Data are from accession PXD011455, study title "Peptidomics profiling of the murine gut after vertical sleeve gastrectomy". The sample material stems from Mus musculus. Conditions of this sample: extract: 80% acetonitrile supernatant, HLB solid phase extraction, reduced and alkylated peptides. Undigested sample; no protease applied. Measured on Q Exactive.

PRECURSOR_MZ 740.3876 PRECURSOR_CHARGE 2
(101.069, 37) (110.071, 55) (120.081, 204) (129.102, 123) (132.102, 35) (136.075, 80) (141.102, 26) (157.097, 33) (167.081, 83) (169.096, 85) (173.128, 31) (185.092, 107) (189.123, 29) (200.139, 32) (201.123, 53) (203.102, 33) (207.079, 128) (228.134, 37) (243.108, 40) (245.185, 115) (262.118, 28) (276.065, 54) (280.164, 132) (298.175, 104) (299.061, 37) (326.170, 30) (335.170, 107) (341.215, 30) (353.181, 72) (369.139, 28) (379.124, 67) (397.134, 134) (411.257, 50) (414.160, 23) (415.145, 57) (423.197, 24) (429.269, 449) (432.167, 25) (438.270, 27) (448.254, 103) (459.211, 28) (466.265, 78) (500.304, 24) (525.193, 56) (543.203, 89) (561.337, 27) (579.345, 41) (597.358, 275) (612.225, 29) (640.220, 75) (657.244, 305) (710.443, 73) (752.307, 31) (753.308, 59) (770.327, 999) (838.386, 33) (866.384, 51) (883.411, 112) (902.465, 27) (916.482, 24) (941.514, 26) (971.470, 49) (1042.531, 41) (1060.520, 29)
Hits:
  (-17.03)-QDSTQNLIPAPSLL (99%)
Mods: cyclisation to pyroglutamate on the N-terminus; Formula: C65H106N16O23; Mass error: -0.7 ppm; Intensity explained: 72%; Backbone bonds with an ion: 9 of 13; Observed mass: 1478.761 Da; Order taken from the database: Q1-T4, P11-S12
Interpreted peaks:
| m/z | ion |
|---|---|
| 132.10 | y1 |
| 245.19 | y2 |
| 429.27 | y4 |
| 500.30 | y5 |
| 597.36 | y6 |
| 710.44 | y7 |
| 415.15 | b4 |
| 543.20 | b5 |
| 657.24 | b6 |
| 770.33 | b7 |
| 883.41 | b8 |
| 411.26 | y4-H2O |
| 579.35 | y6-H2O |
| 397.13 | b4-H2O |
| 525.19 | b5-H2O |
| 640.22 | b6-NH3 |
| 753.31 | b7-NH3 |
| 866.38 | b8-NH3 |
| 141.10 | PA-CO internal |
| 157.10 | PS-CO internal |
| 167.08 | PS-H2O internal |
| 169.10 | PA internal |
| 173.13 | SL-CO internal |
| 185.09 | PS internal |
| 200.14 | NL-CO internal |
| 201.12 | SL internal |
| 228.13 | NL internal |
| 243.11 | QN internal |
| 280.16 | PSL-H2O internal |
| 298.18 | PSL internal |
| 341.22 | NLI internal |
| 353.18 | PAPS internal |
| 438.27 | NLIP internal |
| 466.27 | PAPSL internal |
| 101.07 | Imm-Q |